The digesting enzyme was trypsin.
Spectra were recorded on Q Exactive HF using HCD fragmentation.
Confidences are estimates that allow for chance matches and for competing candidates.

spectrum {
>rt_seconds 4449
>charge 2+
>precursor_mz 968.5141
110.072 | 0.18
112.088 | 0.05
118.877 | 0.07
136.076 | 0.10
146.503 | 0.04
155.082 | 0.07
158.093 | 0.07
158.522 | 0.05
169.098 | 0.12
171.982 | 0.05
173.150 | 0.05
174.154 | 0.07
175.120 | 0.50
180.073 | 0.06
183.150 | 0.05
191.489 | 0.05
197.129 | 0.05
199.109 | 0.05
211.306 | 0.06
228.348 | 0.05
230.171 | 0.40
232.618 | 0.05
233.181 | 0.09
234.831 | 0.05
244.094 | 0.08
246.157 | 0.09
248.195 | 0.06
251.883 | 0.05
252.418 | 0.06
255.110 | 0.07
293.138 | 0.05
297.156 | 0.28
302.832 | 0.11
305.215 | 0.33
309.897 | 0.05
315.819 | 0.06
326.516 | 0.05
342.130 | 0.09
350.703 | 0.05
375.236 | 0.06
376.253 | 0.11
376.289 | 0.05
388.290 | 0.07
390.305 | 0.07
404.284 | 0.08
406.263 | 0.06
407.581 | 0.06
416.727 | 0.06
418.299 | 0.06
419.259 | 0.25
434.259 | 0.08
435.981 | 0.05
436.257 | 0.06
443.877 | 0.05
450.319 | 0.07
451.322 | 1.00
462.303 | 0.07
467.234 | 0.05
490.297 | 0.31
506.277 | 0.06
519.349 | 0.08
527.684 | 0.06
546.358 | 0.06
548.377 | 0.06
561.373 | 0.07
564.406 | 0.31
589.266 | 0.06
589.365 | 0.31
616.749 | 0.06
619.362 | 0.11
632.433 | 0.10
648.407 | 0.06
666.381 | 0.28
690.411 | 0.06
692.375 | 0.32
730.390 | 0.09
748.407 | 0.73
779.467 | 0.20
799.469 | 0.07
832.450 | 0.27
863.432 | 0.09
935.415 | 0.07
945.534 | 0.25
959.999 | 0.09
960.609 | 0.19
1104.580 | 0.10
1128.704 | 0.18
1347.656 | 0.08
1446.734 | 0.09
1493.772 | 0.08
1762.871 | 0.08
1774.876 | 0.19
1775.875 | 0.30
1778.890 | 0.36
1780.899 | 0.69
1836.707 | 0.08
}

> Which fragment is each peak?
- y_1, 175.120
- y_3, 375.236
- y_4, 506.277
- y_5, 619.362
- y_6, 748.407
- y_7, 863.432
- y_9, 1104.580
- y_11, 1347.656
- y_12, 1446.734
- b_1, 419.259
- b_2, 490.297
- b_3, 589.365
- b_5, 832.450
- b_6, 945.534
- y_1-NH3, 158.093
- y_6-H2O, 730.390
- a_2, 462.303
- a_3, 561.373
- precursor-NH3++, 959.999
- immonium R-NH3, 112.088
- intact tag, 305.215

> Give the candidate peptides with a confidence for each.
[TMTpro]-NAVNELQDELMSIR (near certain, 99%)